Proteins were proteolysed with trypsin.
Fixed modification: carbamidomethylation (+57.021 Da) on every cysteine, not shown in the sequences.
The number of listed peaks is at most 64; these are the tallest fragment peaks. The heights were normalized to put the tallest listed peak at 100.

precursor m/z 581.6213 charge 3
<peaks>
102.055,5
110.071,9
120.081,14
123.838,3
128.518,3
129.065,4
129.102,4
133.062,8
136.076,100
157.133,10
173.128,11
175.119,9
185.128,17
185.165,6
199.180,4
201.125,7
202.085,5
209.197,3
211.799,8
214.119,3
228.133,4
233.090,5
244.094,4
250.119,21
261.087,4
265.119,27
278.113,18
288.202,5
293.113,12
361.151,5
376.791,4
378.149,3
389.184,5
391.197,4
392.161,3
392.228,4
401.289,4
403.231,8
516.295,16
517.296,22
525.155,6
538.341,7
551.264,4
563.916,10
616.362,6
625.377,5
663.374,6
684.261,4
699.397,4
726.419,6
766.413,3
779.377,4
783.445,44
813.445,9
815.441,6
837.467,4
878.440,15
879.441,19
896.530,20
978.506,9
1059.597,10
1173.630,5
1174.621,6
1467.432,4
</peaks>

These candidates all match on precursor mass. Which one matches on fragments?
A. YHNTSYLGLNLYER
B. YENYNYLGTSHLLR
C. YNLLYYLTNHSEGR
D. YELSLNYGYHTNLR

Option B. A count of matched b and y ions gives 1 for A, 13 for B, 3 for C and 3 for D.

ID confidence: very high
Interpreted peaks: 102.055: immonium E, 110.071: immonium H, 136.076: immonium Y, 175.119: y(1), 244.094: internal-EN, 250.119: internal-NY-CO, 265.119: a(2), 278.113: internal-NY, 288.202: y(2), 293.113: b(2), 391.197: internal-NYL, 392.228: y(7)++, 401.289: y(3), 538.341: y(4), 625.377: y(5), 684.261: b(5), 726.419: y(6), 766.413: y(7)-NH3, 783.445: y(7), 896.530: y(8), 1059.597: y(9), 1173.630: y(10)